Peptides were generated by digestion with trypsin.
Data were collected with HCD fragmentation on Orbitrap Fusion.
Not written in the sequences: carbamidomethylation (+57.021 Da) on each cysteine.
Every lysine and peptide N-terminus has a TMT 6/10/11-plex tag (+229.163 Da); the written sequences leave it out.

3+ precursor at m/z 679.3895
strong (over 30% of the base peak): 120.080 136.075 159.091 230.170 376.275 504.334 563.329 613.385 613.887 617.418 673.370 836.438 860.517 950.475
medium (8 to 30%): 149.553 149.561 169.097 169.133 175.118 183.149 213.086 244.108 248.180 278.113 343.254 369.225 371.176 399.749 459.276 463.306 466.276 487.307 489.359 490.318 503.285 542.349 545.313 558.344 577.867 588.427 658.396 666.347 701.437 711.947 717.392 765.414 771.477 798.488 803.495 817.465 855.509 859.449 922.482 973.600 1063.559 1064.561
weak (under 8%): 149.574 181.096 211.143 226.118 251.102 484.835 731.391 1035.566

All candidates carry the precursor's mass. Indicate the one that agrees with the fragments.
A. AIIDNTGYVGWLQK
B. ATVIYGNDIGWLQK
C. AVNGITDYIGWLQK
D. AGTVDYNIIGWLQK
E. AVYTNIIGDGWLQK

Answer: D
Matched b and y ion counts: 5 for A, 8 for B, 8 for C, 13 for D and 6 for E.

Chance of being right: 0.99
Identified fragments: 136.08 Imm-Y, 159.09 Imm-W, 230.17 cleaved tag, 244.11 int GW, 278.11 int YN, 376.28 y1, 459.28 b3, 487.31 y6 2+, 504.33 y2, 558.34 b4, 617.42 y3, 673.37 b5, 803.50 y4, 836.44 b6, 860.52 y5, 922.48 a7, 950.48 b7, 973.60 y6, 1035.57 a8, 1063.56 b8, 1064.56 b8 isotope